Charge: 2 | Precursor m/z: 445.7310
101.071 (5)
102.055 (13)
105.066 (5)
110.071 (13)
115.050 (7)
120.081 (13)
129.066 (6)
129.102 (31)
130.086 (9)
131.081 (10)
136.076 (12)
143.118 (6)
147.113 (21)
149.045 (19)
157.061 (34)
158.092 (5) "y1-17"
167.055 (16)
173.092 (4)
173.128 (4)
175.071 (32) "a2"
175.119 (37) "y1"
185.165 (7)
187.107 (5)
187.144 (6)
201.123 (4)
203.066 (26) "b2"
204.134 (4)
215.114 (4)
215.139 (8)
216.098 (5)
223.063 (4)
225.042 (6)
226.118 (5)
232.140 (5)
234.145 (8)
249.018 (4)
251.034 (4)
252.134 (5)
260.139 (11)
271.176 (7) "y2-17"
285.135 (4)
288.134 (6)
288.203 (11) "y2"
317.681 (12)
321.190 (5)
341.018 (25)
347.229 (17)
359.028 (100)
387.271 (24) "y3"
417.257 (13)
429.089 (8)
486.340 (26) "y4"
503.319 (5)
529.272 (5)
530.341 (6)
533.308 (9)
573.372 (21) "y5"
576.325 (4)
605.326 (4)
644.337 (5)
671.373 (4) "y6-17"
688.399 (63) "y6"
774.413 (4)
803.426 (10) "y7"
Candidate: SDN(deam)SVVLR (firm)
Modified residues: deamidation on N3
Formula: C36H63N11O15
Share of listed intensity explained: 32%
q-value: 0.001
Order not shown by the fragments: none

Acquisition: The enzyme used for digestion was trypsin. The mass spectrometer used was Orbitrap Exploris 480, with HCD as the fragmentation method.